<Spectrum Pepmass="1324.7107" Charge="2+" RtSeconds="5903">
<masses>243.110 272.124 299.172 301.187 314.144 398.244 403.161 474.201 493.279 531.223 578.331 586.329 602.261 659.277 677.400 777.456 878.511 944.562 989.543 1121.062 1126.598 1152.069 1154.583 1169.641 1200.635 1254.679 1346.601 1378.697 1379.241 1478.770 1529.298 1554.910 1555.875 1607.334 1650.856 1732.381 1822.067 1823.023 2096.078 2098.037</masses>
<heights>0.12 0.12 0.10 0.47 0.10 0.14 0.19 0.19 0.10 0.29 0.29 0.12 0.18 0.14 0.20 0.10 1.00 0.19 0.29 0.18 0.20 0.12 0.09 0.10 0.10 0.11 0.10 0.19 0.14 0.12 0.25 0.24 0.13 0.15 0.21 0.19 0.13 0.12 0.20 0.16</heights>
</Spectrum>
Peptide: (+42.01)-ASAMAGAGPAPGLPVAGGPVVPGPGVGIPGK
Reliability: 0.90
PTMs: acetylation on the N-terminus | Monoisotopic mass: 2647.4156 Da | Matched intensity: 39% | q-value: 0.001 | Protein: RNA-binding protein 42 (Rbm42, Q91V81)
Fragment matches: 272.124 = b3 | 301.187 = y3 | 403.161 = b4 | 474.201 = b5 | 531.223 = b6 | 602.261 = b7 | 659.277 = b8 | 878.511 = y10 | 1554.910 = y18 | 1822.067 = y21

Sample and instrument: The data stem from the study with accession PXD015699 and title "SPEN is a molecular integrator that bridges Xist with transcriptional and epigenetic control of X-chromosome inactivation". Sample organism: Mus musculus. Sample conditions: material: nuclear extract; extract: GFP-trap immunoprecipitate. Digestion of the proteins employed trypsin. Spectra from Q Exactive HF-X, fragmentation method HCD.